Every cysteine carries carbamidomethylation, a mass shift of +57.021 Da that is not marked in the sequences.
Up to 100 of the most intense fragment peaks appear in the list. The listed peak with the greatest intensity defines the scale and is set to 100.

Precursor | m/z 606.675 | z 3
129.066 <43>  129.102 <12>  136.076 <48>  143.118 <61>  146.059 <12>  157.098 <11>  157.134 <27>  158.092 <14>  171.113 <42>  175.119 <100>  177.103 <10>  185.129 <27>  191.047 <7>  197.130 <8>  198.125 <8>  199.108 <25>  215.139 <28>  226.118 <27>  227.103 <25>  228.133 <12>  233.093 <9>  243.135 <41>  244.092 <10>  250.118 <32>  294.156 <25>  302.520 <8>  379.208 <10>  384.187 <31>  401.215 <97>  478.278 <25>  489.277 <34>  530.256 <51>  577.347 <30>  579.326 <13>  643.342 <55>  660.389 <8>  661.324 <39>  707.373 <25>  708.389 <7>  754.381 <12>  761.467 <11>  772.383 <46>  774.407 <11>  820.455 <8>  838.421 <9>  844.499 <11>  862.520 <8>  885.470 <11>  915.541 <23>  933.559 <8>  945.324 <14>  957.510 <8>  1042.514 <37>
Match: ALVGHVLATALELEPER
Assignment confidence: almost certain
Modifications: none
Formula: C81H136N22O25
Calculated monoisotopic mass: 1817.0047 Da
Explained intensity: 57%
Cleavages seen: 11 of 16
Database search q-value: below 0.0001
Order not shown by the fragments: A1-L2, V3-H5, L7-A8, P15-E16
Fragment assignments:
129.102: int VG-CO
157.098: int VG
157.134: a2
158.092: y1-NH3
175.119: y1
185.129: b2
199.108: int EP-CO
215.139: int LE-CO
227.103: int EP
243.135: int LE
294.156: int VGH
384.187: y3-NH3
401.215: y3
478.278: b5
530.256: y4
577.347: b6
643.342: y5
754.381: y6-H2O
761.467: b8
772.383: y6
844.499: b9-H2O
862.520: b9
885.470: y7
915.541: b10-H2O
933.559: b10

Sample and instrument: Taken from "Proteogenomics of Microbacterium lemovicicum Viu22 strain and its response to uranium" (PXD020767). Sample origin: Microbacterium sp. LEw-1055. Sample conditions: strain: Viu22. Peptides were produced with trypsin as the protease. Source instrument: Q Exactive HF.